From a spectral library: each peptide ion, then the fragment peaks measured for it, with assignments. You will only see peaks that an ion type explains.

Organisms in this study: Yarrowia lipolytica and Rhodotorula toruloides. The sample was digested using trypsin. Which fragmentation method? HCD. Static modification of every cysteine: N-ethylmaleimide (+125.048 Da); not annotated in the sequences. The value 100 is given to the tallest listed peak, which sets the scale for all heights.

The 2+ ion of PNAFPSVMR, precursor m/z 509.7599
120.080 [5] [imm. F] 158.090 [1] [y1-NH3] 175.118 [4] [y1]
184.107 [5] [a2] 186.087 [1] [NA internal] 195.075 [1] [b2-NH3]
212.102 [31] [b2] 238.117 [3] [y4-NH3^2+] 255.145 [2] [a3]
265.129 [2] [b3-H2O] 266.115 [2] [b3-NH3] 283.139 [37] [b3]
295.158 [5] [y5^2+] 306.158 [2] [y2] 333.156 [2] [NAF internal]
368.690 [2] [y6^2+] 402.212 [16] [a4] 413.182 [3] [b4-NH3]
430.208 [9] [b4] 492.255 [4] [y4] 500.753 [4] [precursor-H2O^2+]
571.301 [1] [y5-H2O] 572.287 [2] [y5-NH3] 589.312 [100] [y5]
736.380 [32] [y6] 807.416 [45] [y7] 904.432 [3] [y8-NH3]
921.459 [41] [y8]
Reliability: 0.99

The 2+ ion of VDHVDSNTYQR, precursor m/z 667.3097
110.071 [17] [imm. H] 175.118 [6] [y1] 209.139 [8] [HV-CO internal]
237.134 [11] [HV internal] 253.092 [7] [DH internal] 334.150 [10] [b3-H2O]
352.161 [60] [b3] 423.236 [6] [a4] 433.219 [4] [b4-H2O]
451.229 [13] [b4] 466.244 [5] [y3] 551.255 [3] [y9-H2O^2+]
560.262 [75] [y9^2+] 566.255 [8] [b5] 608.772 [5] [y10-H2O^2+]
617.775 [26] [y10^2+] 658.305 [40] [precursor-H2O^2+] 681.328 [6] [y5]
768.362 [28] [y6] 866.361 [3] [y7-NH3] 883.388 [100] [y7]
982.457 [66] [y8]
Reliability: 0.99

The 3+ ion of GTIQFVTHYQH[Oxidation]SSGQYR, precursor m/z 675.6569
110.071 [6] [imm. H] 120.080 [5] [imm. F] 159.076 [8] [b2]
173.128 [8] [VT-CO internal] 175.118 [12] [y1] 187.143 [5] [TI-CO internal]
201.122 [4] [VT internal] 215.140 [5] [TI internal] 239.116 [4] [TH internal]
242.149 [9] [IQ internal] 254.149 [16] [b3-H2O] 639.783 [16] [y10^2+]
669.661 [12] [precursor-H2O^3+] 690.308 [32] [y11^2+] 697.323 [5] [y6]
739.844 [33] [y12^2+] 804.377 [6] [y13-H2O^2+] 813.376 [100] [y13^2+]
833.339 [4] [y7-NH3] 850.379 [8] [y7] 867.422 [9] [b8-NH3]
868.402 [14] [y14-H2O^2+] 868.894 [45] [y14-NH3^2+] 877.405 [44] [y14^2+]
933.943 [9] [y15^2+] 978.424 [7] [y8] 1141.497 [18] [y9]
1379.614 [6] [y11]
Reliability: 0.90